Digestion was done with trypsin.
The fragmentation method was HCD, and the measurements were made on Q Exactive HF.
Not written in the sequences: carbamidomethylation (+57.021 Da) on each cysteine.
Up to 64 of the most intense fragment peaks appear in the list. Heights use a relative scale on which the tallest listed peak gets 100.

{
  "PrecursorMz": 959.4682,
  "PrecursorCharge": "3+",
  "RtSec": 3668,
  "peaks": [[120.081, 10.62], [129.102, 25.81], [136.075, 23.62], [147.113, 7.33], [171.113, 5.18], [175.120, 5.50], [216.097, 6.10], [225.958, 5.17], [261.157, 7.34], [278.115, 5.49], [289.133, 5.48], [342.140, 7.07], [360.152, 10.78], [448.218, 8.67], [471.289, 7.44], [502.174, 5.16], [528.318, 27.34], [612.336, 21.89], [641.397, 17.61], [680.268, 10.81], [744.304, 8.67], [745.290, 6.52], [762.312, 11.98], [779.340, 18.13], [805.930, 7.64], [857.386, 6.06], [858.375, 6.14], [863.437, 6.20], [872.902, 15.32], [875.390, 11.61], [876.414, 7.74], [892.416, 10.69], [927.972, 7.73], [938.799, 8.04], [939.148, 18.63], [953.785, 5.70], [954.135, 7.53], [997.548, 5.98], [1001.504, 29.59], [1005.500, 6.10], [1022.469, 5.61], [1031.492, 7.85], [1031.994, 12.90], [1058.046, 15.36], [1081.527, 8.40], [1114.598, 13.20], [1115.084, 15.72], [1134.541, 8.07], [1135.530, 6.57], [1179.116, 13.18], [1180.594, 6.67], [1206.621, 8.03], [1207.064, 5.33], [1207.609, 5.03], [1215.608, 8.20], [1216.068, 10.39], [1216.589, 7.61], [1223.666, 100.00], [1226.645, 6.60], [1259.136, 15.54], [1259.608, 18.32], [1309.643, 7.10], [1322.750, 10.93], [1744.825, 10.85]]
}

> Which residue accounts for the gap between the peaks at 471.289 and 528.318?
Difference 57.029, in line with glycine (G) (residue mass 57.021).

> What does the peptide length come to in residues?
Length: 25 residues.

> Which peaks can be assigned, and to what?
[(1223.666, "y(11)"), (1001.504, "y(17)^2"), (528.318, "y(5)"), (129.102, "y(1)-H2O"), (612.336, "y(11)^2"), (641.397, "y(6)"), (1259.136, "y(21)^2"), (1058.046, "y(18)^2"), (1114.598, "y(19)^2"), (1179.116, "y(20)^2"), (762.312, "b(7)"), (875.390, "b(8)"), (1322.750, "y(12)"), (360.152, "b(4)"), (120.081, "imm. F"), (744.304, "b(7)-H2O"), (1206.621, "y(11)-NH3"), (927.972, "y(16)^2"), (805.930, "y(14)^2"), (471.289, "y(4)"), (261.157, "y(2)"), (147.113, "y(1)"), (1309.643, "y(22)^2"), (342.140, "b(4)-H2O"), (745.290, "b(7)-NH3"), (863.437, "y(15)^2"), (858.375, "b(8)-NH3"), (216.097, "int(NT)"), (857.386, "b(8)-H2O"), (997.548, "y(9)"), (953.785, "parent-NH3^3"), (1022.469, "b(9)"), (289.133, "int(CK)"), (171.113, "int(LG)"), (502.174, "b(5)-H2O")]

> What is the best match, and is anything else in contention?
1) GSNTCELIFEDCKVPEENILGPLNK | almost certain, 99%

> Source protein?
Isovaleryl-CoA dehydrogenase, mitochondrial (ivd, A0A2U9CIP8), residues 241 to 265.